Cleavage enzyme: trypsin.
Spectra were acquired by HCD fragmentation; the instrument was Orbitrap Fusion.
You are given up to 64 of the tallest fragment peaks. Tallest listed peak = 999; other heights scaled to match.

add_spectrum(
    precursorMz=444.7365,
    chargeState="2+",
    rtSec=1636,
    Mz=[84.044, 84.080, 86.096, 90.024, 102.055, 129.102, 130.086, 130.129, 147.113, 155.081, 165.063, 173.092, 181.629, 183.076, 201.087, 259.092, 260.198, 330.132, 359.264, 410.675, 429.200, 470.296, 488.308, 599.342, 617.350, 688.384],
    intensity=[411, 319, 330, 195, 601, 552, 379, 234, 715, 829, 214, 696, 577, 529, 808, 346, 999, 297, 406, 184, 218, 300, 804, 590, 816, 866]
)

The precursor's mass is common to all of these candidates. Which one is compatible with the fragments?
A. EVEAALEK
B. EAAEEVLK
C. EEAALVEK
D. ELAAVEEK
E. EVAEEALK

B. Matched b and y ions stand at 2 for A, 7 for B, 4 for C, 1 for D and 3 for E.

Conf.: near certain, 99%
Fragment ions: 147.11 = y1 +K; 260.20 = y2 +L; 359.26 = y3 +V; 488.31 = y4 +E; 617.35 = y5 +E; 688.38 = y6 +A; 201.09 = b2 +EA; 129.10 = y1-H2O; 130.09 = y1-NH3; 470.30 = y4-H2O; 599.34 = y5-H2O; 183.08 = b2-H2O; 102.06 = a1; 173.09 = a2; 259.09 = int(EE); 330.13 = int(AEE); 429.20 = int(AEEV); 84.04 = Imm-E-H2O; 84.08 = Imm-K-NH3; 86.10 = Imm-L/I